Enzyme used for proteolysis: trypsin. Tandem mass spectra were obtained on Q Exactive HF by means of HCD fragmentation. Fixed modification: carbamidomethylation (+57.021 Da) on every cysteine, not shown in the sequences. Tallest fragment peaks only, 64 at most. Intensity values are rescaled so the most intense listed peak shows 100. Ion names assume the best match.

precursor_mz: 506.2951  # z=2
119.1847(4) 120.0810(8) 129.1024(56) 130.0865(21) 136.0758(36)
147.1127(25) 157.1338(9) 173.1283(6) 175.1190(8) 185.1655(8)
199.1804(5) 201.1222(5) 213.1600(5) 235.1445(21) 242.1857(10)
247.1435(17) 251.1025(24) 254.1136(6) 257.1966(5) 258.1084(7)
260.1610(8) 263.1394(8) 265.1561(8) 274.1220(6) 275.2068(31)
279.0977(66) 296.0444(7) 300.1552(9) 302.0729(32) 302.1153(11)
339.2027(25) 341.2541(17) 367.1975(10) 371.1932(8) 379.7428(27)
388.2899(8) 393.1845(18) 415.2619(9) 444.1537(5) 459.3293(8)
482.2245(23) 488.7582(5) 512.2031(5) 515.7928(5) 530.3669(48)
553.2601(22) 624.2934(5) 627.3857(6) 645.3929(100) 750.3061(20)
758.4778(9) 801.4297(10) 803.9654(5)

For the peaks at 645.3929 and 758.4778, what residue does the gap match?
A residue mass of 113.0841, that of leucine or isoleucine (L/I), matches the observed gap of 113.0849.

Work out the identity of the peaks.
* 147.1127 = y1 +K
* 275.2068 = y2 +K
* 388.2899 = y3 +L
* 459.3293 = y4 +A
* 530.3669 = y5 +A
* 645.3929 = y6 +D
* 758.4778 = y7 +L
* 379.7428 = y7^2
* 415.2619 = y8^2 +A
* 254.1136 = b3 +[Gln->pyro-Glu]-QAA
* 367.1975 = b4 +L
* 482.2245 = b5 +D
* 553.2601 = b6 +A
* 624.2934 = b7 +A
* 129.1024 = y1-H2O
* 130.0865 = y1-NH3
* 257.1966 = y2-H2O
* 627.3857 = y6-H2O
* 339.2027 = a4
* 242.1857 = internal-LK
* 258.1084 = internal-DAA
* 300.1552 = internal-ALD
* 371.1932 = internal-AALD

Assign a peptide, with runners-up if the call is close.
* [Gln->pyro-Glu]-QAALDAALKK, 0.99

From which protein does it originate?
Protein RecA (recA, A0A3Q8C900, Liquorilactobacillus hordei), residues 6 to 15.

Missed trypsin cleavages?
Uncut after K9; total 1.

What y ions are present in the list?
y1, y2, y3, y4, y5, y6, y7 and y8.

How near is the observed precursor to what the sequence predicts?
m/z (calc) = 506.2953; error = -0.4 ppm.